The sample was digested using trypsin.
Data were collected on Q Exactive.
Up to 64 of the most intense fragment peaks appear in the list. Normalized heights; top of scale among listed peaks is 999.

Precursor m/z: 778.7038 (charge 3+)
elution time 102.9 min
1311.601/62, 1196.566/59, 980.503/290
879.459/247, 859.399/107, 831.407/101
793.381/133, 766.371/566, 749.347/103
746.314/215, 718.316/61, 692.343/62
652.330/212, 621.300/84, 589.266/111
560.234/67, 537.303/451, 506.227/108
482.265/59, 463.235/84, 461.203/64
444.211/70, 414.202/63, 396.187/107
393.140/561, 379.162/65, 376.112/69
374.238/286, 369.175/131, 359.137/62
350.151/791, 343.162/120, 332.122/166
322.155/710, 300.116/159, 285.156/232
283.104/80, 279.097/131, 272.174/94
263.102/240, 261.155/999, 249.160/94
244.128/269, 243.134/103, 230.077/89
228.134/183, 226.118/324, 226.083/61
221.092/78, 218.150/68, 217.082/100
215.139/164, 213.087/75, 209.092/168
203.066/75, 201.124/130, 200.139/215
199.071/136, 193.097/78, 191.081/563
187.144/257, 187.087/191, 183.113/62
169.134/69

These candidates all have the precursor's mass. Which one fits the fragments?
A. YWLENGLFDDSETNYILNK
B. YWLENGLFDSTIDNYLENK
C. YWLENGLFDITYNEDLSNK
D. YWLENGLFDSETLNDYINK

Final answer: D, YWLENGLFDSETLNDYINK. A count of matched b and y ions gives 6 for A, 5 for B, 5 for C and 11 for D.

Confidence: very high, 99%
Fragment assignments: [(261.155, "y2"), (350.151, "b2"), (322.155, "a2"), (766.371, "y6"), (393.140, "internal-NDY"), (537.303, "y4"), (980.503, "y8"), (374.238, "y3"), (244.128, "y2-NH3"), (187.144, "internal-TL-CO"), (879.459, "y7"), (263.102, "internal-FD"), (285.156, "internal-NGL"), (746.314, "b6-NH3"), (200.139, "internal-LN-CO"), (652.330, "y5"), (228.134, "internal-LN"), (215.139, "internal-TL"), (199.071, "internal-SE-H2O"), (279.097, "internal-DY"), (343.162, "internal-LND"), (506.227, "internal-LNDY"), (859.399, "b7-NH3"), (243.134, "internal-LE"), (749.347, "y6-NH3"), (217.082, "internal-SE"), (230.077, "internal-ND"), (463.235, "b3"), (203.066, "internal-DS"), (444.211, "internal-TLND"), (1311.601, "y11"), (1196.566, "y10")]